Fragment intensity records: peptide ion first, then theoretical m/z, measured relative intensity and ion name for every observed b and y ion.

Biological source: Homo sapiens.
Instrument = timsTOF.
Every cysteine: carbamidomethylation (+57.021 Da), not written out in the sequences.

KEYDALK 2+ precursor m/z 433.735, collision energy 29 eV
258.145;63 b2
260.197;54 y2
331.234;100 y3
421.208;90 b3
446.261;29 y4
536.235;68 b4
607.272;42 b5
609.324;28 y5
720.356;39 b6
738.367;65 y6

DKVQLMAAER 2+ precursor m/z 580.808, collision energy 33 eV
244.129;31 b2
304.162;41 y2
343.198;33 b3
446.236;31 y4
471.256;26 b4
577.276;55 y5
584.340;29 b5
690.360;94 y6
715.381;35 b6
818.419;100 y7
917.487;35 y8

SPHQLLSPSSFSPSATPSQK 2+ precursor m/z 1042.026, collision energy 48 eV
450.210;63 b4
459.256;80 y4
563.294;100 b5
631.341;62 y6
676.378;71 b6
718.373;34 y7
763.410;52 b7
947.495;72 b9
1268.627;14 b12
1320.643;93 y13